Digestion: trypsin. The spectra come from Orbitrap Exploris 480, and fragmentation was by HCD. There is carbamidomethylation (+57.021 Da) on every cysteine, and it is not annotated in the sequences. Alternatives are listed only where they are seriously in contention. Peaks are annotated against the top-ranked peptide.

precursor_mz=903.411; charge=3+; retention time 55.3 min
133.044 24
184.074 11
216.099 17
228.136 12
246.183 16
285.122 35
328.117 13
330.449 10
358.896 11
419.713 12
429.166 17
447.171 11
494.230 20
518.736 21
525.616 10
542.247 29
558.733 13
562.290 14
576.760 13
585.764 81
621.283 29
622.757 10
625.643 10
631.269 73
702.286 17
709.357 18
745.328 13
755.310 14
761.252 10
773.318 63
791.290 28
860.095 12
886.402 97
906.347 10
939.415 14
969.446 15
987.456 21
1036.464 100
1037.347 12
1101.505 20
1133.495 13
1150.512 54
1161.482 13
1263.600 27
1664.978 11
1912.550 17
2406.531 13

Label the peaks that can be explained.
246.183,y2 +VK
562.290,y5 +NSD
709.357,y6 +F
939.415,y8 +DD
1036.464,y9 +P
518.736,y9²⁺
1150.512,y10 +N
1263.600,y11 +I
702.286,b6
773.318,b7 +A
886.402,b8 +I
987.456,b9 +T
1101.505,b10 +N
1133.495,y10-NH3
755.310,b7-H2O
969.446,b9-H2O
133.044,a1
745.328,a7
216.099,internal TN
228.136,internal IN
328.117,internal PDD
429.166,internal PSDE
447.171,internal TNCA
542.247,internal PSDEL

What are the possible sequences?
#1 CPSDELAITNCALINPDDFNSDVK 98%